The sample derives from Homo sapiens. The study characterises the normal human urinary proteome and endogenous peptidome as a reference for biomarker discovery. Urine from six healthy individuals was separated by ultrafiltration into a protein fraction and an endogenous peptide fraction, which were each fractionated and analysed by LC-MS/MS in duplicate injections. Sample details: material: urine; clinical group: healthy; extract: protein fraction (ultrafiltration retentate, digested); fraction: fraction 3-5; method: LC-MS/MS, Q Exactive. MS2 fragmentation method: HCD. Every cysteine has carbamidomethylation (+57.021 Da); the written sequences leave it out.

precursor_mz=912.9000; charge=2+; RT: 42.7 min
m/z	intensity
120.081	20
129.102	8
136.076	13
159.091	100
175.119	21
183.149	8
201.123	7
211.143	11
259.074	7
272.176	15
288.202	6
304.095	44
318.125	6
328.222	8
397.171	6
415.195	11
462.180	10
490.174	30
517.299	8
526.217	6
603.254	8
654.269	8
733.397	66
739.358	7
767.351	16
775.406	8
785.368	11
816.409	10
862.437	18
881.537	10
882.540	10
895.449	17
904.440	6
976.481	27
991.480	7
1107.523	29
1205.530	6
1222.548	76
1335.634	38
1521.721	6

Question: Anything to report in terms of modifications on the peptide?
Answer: No, nothing to report.

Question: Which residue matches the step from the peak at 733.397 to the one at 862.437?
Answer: They sit 129.040 apart, and that matches glutamate (E) (residue mass 129.043).

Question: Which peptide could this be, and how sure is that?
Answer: DGMWIDMNEPSNFIR
ID confidence: 0.90
Other candidates: none

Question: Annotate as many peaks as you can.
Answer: 159.091 [imm W] | 1222.548 [y10] | 733.397 [y6] | 304.095 [b3] | 1335.634 [y11] | 490.174 [b4] | 1107.523 [y9] | 976.481 [y8] | 175.119 [y1] | 120.081 [imm F] | 862.437 [y7] | 415.195 [internal WID] | 462.180 [a4] | 603.254 [b5] | 1205.530 [y10-NH3] | 1521.721 [y12] | 288.202 [y2] | 318.125 [internal MW]

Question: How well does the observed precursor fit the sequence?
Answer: The theoretical m/z is 912.9058, which gives an error of -6.4 ppm.